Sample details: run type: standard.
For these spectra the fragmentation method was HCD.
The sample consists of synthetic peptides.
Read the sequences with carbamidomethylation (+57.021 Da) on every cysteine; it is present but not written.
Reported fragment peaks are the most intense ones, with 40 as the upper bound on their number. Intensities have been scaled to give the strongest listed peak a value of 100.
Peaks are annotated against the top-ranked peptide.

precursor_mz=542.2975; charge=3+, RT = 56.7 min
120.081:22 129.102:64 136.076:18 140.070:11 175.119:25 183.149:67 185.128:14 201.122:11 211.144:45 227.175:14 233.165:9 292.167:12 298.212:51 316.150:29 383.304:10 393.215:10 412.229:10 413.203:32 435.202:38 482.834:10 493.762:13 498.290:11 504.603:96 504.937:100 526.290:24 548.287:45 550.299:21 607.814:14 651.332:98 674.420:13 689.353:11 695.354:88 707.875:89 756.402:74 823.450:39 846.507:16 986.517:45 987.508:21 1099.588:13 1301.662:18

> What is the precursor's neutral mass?
1623.871 Da, where the mass equals 3 times (m/z − 1.00728).

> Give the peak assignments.
175.119 y1+ | 435.202 y3+ | 548.287 y4+ | 695.354 y5+ | 823.450 y6+ | 412.229 y6++ | 986.517 y7+ | 493.762 y7++ | 1099.588 y8+ | 550.299 y8++ | 607.814 y9++ | 1301.662 y10+ | 651.332 y10++ | 707.875 y11++ | 756.402 y12++ | 504.603 y12+++ | 211.144 b2+ | 526.290 b5+ | 183.149 a2+ | 498.290 a5+ | 201.122 int(LS) | 292.167 int(YK) | 316.150 int(LSD) | 413.203 int(PLSD) | 689.353 int(PLSDIY) | 120.081 imm. F | 136.076 imm. Y | 504.937 y12+++ isotope

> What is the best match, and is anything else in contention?
1) LPLSDIYKFIMER [0.99]